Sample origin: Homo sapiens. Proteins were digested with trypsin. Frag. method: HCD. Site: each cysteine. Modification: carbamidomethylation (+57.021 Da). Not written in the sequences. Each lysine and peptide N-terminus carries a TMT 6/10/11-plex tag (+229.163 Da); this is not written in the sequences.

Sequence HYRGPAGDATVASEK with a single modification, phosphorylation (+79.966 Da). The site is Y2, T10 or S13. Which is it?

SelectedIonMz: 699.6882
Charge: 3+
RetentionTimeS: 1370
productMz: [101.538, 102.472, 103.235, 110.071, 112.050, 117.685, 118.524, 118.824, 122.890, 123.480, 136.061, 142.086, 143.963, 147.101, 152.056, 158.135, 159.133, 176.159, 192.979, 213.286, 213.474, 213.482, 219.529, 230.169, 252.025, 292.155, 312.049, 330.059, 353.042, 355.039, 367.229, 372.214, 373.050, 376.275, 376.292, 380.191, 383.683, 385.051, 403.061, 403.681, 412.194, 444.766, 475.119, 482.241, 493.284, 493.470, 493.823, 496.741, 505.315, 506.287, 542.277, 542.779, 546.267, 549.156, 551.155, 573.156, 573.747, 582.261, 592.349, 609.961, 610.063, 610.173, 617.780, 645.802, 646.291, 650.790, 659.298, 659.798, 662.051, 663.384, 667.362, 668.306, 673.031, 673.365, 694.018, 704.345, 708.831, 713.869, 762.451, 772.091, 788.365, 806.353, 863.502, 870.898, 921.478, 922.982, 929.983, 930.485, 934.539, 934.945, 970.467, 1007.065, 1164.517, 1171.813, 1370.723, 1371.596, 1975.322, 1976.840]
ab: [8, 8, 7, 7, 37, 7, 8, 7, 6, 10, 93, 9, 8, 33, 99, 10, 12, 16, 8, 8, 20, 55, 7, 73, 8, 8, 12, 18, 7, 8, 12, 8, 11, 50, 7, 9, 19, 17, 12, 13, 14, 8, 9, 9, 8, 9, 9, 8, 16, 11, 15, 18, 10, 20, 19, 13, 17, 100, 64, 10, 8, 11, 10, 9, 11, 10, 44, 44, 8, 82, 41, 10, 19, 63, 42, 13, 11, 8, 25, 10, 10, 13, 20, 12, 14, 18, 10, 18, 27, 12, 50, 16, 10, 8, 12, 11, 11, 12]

The modified residue is Y2: HY(+79.97)RGPAGDATVASEK. A modification at Y2 accounts for b8^2+ at 582.261, y6 at 863.502 and y7 at 934.539, whereas one at T10 does not. ion(s): b8^2+ at 582.261, y3 at 592.349 and y4 at 663.384 | fits: Y2 | does not fit: S13.

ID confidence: 99%
Explained peaks: {"376.275": "y1", "505.315": "y2", "592.349": "y3", "663.384": "y4", "762.451": "y5", "863.502": "y6", "934.539": "y7", "367.229": "b1", "383.683": "b3^2+", "412.194": "b4^2+", "582.261": "b8^2+", "617.780": "b9^2+", "668.306": "b10^2+", "806.353": "b4-NH3", "403.681": "b4-NH3^2+", "573.747": "b8-NH3^2+", "659.298": "b10-H2O^2+", "708.831": "b11-H2O^2+", "788.365": "b13-NH3^2+", "694.018": "precursor-NH3^3+", "110.071": "imm H", "230.169": "cleaved tag", "659.798": "b10-H2O^2+ isotope"}